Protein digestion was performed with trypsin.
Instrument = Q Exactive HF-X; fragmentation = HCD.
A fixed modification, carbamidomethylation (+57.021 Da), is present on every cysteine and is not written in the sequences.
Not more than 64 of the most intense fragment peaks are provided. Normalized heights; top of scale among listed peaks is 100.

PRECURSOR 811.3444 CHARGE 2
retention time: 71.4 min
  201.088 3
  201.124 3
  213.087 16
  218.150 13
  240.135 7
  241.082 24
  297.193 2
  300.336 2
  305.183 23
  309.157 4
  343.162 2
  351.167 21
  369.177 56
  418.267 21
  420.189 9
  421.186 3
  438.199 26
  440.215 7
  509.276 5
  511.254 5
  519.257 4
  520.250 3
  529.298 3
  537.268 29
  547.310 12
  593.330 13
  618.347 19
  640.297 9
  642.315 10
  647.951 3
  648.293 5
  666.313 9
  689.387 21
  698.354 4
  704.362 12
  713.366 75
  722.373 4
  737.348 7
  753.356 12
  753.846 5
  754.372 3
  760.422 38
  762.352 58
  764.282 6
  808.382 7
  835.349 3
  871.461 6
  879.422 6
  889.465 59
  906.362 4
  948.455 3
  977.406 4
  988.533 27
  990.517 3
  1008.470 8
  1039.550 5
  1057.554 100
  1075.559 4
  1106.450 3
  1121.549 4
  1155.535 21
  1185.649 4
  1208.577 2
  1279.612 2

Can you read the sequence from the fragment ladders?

Precursor (2+) at m/z 811.3444: neutral mass 1620.674 Da.

With water plus a proton (19.018) as the starting point, the y ladder from the C-terminus reads:
y2 218.150: +199.132 = possibly A + K (order not shown)
y3 305.183: +87.033 = S
y4 418.267: +113.084 = L/I
y5 547.310: +129.043 = E
y6 618.347: +71.037 = A
y7 689.387: +71.040 = A
y8 760.422: +71.035 = A
y9 889.465: +129.043 = E
y10 988.533: +99.068 = V
y11 1155.535: +167.002 = S(+79.97)
Going from the last y ion to the whole peptide (MH+): 466.15 = a stretch that the mass alone does not identify

That gives [466.15 Da]S(+79.97)VEAAAELS[199.132 Da]; these steps do not settle the rest. L = Leu or Ile.

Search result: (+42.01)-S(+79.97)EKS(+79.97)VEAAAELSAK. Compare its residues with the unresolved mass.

The gap of 466.15 is (+42.01)-S(+79.97)EK, calculated 466.146.
The gap of 199.132 is AK, calculated 199.132.
The whole peptide comes to 1620.669 Da, against 1620.674 measured.

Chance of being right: 0.99
Peak annotations: 1057.55: y11-H3PO4, 889.47: y9, 762.35: prec-H3PO4++, 369.18: b3-H3PO4, 760.42: y8, 988.53: y10, 241.08: b2-H3PO4, 305.18: y3, 689.39: y7, 1155.54: y11, 418.27: y4, 618.35: y6, 593.33: y12-H3PO4++, 218.15: y2, 547.31: y5, 642.32: y12++, 871.46: y9-H2O, 764.28: b6-H3PO4, 906.36: b8-H3PO4, 1185.65: y12-H3PO4, 977.41: b9-H3PO4, 1106.45: b10-H3PO4, 201.09: int EA, 201.12: y2-NH3, 529.30: y5-H2O, 343.16: int EAAA